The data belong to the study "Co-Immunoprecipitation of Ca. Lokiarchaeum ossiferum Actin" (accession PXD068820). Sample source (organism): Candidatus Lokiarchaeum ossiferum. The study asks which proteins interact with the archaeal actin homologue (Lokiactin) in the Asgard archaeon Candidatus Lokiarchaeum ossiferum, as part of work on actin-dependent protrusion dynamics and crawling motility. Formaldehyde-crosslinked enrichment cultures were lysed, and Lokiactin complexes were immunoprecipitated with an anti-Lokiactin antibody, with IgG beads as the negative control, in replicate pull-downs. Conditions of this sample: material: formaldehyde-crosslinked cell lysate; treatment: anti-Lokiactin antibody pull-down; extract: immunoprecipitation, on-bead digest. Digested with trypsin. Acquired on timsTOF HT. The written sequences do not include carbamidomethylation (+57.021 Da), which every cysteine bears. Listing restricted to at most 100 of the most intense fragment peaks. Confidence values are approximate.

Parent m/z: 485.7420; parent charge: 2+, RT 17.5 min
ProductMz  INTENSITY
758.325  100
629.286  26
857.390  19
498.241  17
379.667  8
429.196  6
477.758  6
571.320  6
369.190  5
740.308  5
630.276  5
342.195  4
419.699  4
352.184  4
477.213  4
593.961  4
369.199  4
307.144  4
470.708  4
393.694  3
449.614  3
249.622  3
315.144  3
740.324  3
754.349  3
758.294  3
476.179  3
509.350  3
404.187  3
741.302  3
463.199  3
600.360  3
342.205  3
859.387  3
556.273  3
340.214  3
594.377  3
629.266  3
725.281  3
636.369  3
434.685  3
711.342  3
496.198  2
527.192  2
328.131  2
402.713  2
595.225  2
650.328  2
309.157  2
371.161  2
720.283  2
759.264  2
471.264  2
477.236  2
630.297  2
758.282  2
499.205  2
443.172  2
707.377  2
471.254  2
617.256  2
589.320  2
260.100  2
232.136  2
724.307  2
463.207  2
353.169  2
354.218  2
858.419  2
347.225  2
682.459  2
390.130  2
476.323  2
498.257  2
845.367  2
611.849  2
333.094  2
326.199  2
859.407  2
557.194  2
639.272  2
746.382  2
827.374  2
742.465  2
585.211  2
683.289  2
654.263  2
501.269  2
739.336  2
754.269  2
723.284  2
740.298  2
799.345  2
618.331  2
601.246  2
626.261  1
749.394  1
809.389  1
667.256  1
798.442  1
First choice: LVEMEHGR
Estimated confidence: 99%
Theoretical neutral mass: 969.4702 Da; Mass error: -0.8 ppm; Bond coverage: 6 of 7; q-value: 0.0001; Protein: ABC transporter ATP-binding protein (NEF87_004356, A0ABY6HX17); Position in protein: 215-222; Order taken from the database: G7-R8
Annotation: [(232.136, "y2"), (369.199, "y3"), (498.241, "y4"), (249.622, "y4++"), (629.286, "y5"), (315.144, "y5++"), (758.325, "y6"), (379.667, "y6++"), (857.390, "y7"), (429.196, "y7++"), (342.205, "b3"), (739.336, "b6"), (740.308, "y6-H2O"), (741.302, "y6-NH3"), (711.342, "a6"), (477.236, "precursor-NH3++"), (390.130, "int EME"), (527.192, "int EMEH")]